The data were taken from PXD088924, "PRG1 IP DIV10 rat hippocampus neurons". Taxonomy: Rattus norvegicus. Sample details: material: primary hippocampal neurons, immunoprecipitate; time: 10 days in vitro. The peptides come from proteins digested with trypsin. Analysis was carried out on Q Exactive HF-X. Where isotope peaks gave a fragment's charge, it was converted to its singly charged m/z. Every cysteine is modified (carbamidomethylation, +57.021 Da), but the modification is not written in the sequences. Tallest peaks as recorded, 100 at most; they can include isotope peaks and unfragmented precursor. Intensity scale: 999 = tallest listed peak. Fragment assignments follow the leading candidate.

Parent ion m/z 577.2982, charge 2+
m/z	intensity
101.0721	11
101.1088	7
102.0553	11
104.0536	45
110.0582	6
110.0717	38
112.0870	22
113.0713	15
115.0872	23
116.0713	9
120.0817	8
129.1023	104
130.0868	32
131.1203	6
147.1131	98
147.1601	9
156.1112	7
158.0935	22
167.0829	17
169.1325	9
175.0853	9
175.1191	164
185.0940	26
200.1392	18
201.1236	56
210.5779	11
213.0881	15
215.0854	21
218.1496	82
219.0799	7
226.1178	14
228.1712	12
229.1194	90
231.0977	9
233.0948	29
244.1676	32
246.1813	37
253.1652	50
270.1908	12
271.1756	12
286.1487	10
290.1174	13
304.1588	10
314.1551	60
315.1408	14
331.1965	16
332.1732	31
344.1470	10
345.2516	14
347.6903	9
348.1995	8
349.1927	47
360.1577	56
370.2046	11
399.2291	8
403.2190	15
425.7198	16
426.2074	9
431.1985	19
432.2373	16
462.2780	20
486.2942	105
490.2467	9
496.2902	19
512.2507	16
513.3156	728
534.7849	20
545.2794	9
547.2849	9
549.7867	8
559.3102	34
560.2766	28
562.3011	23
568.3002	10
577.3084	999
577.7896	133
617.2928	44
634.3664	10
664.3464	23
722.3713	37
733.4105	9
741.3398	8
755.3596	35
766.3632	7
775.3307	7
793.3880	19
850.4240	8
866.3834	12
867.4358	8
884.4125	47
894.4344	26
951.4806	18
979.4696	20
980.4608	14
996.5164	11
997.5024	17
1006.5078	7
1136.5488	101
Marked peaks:
175.1191 y1 +R
304.1588 y2 +E
755.3596 y5 +WHQ
884.4125 y6 +E
270.1908 b2 +LR
399.2291 b3 +E
722.3713 b5 +WH
850.4240 b6 +Q
425.7198 b6^2
979.4696 b7 +E
490.2467 b7^2
158.0935 y1-17
286.1487 y2-18
866.3834 y6-18
512.2507 y7-17^2
253.1652 b2-17
951.4806 a7
568.3002 precursor-18^2
101.0721 imm(Q)
102.0553 imm(E)
110.0717 imm(H)
112.0870 imm(R-17)
Proposed peptide: LREWHQER, probability 95%
PTMs: none
Mass error: +2.6 ppm
Bond coverage: 5 of 7
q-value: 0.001
Measured neutral mass: 1152.582 Da